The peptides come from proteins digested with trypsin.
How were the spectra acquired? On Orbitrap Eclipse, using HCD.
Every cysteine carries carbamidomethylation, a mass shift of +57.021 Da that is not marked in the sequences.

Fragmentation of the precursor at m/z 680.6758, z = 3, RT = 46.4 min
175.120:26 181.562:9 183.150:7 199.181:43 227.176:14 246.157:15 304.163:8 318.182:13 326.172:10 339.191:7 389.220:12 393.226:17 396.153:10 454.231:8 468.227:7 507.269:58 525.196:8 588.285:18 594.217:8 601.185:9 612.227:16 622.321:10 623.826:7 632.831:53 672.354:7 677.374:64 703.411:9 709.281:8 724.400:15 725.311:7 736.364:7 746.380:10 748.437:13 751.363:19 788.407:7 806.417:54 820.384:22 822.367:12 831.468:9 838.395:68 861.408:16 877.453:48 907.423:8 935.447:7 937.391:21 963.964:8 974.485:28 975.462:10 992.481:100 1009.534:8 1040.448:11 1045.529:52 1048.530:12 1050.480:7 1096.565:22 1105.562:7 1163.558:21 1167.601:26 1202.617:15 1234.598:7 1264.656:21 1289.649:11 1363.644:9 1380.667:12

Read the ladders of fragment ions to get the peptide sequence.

Precursor m/z = 680.6758, charge = 3+, neutral mass = 2039.006 Da.

y series, C-terminal residue first, counted from water plus a proton (19.018):
y1 175.120: +156.102 = R
y2 246.157: +71.037 = A
y3 393.226: +147.069 = F
y4 507.269: +114.043 = N
y? 677.374: +170.105 = maybe A + V, or G + L/I; order not shown
y? 806.417: +129.043 = E
y? 877.453: +71.036 = A
y? 992.481: +115.028 = D
y? 1105.562: +113.081 = L/I
y? 1202.617: +97.055 = P
y? 1289.649: +87.032 = S
Subtract the last y ion from the whole peptide (MH+): 750.36 = unidentified residues

b series, reading in from the N-terminus, initial value a proton (1.007):
b2 227.176: +226.169 = a mass that would fit L/I + L/I
b? 622.321: +395.145 = unidentified residues
b? 751.363: +129.042 = E
b? 838.395: +87.032 = S
b? 935.447: +97.052 = P
b? 1048.530: +113.083 = L/I
b? 1163.558: +115.028 = D
b? 1234.598: +71.040 = A
b? 1363.644: +129.046 = E

Putting the steps together: (226.169 Da)(395.145 Da)ESPLDAE(170.105 Da)NFAR. This is not a full sequence. Mass does not tell L from I, so L stands for either.

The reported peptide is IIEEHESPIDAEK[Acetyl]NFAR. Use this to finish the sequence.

II accounts for the 226.169 gap (calc. 226.168).
EEH accounts for the 395.145 gap (calc. 395.144).
K[Acetyl] accounts for the 170.105 gap (calc. 170.106).
Its calculated mass is 2038.996 Da, and the precursor gives 2039.006.

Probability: 99%
Assigned peaks: 175.120 y1+, 199.181 a2+, 227.176 b2+, 246.157 y2+, 326.172 int(PID), 339.191 y5++, 393.226 y3+, 396.153 int(EEH), 468.227 b8++, 507.269 y4+, 525.196 int(EEHE), 622.321 b5+, 677.374 y5+, 751.363 b6+, 788.407 y6-H2O+, 806.417 y6+, 820.384 b7-H2O+, 838.395 b7+, 877.453 y7+, 907.423 y15++, 935.447 b8+, 963.964 y16++, 975.462 y8-NH3+, 992.481 y8+, 1048.530 b9+, 1105.562 y9+, 1163.558 b10+, 1202.617 y10+, 1234.598 b11+, 1289.649 y11+, 1363.644 b12+